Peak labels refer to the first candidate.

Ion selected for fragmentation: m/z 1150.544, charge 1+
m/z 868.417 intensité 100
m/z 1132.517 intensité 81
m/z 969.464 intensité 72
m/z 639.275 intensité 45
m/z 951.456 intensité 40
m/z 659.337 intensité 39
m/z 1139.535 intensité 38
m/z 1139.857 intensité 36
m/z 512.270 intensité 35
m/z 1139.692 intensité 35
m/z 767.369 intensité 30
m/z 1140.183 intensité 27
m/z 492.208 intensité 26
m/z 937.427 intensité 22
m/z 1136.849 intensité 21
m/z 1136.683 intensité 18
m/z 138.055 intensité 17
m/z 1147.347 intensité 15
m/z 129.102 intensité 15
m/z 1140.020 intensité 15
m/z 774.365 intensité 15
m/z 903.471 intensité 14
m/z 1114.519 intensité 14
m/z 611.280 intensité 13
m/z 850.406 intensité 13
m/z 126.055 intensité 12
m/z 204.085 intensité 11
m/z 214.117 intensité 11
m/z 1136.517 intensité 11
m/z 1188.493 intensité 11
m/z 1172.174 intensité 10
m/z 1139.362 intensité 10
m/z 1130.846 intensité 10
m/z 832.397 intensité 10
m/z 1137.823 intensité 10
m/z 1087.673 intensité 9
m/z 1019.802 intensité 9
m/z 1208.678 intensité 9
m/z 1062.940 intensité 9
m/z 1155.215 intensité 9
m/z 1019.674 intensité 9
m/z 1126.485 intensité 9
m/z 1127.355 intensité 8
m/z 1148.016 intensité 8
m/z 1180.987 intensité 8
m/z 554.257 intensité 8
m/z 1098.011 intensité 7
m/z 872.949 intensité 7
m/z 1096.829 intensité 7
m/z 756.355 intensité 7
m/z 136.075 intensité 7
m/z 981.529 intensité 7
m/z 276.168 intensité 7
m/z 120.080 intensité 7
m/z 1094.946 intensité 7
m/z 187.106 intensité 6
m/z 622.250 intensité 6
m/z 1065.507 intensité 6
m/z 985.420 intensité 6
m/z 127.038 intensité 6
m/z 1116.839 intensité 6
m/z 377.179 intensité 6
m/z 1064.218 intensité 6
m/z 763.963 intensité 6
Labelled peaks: {"F immonium": 120.08, "Y immonium": 136.08, "b2": 214.12, "int. FK": 276.17, "b3": 377.18, "b4": 492.21, "y4": 512.27, "int. YDFK": 554.26, "a5": 611.28, "b5-NH3": 622.25, "b5": 639.28, "y5": 659.34, "y6-H2O": 756.36, "b6": 767.37, "y6": 774.37, "b7-H2O": 850.41, "b7": 868.42, "y7": 937.43, "b8-H2O": 951.46, "b8": 969.46, "p-H2O": 1132.52}
Match: NVYDFKTTY [high]
Mods: none; Intensity explained: 53%; Cleavages seen: 7 of 8; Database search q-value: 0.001; Protein: RNA polymerase II subunit A C-terminal domain phosphatase SSU72 (SSU72, Q9NP77); Residues: 53-61

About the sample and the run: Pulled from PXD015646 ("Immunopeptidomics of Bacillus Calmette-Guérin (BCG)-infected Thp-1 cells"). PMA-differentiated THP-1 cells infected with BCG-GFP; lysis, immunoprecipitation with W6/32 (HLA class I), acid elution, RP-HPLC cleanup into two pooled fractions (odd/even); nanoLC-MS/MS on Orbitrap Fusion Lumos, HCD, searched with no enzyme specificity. The sample: organism: Homo sapiens infected with Mycobacterium bovis BCG; strain: THP-1; material: macrophage-like cells (PMA-differentiated); treatment: infection with BCG-GFP; extract: HLA class I-bound peptides (W6/32 immunoprecipitation); fraction: pooled even HPLC fractions. Prep note: protease digestion skipped. The peptides were measured on Orbitrap Fusion Lumos.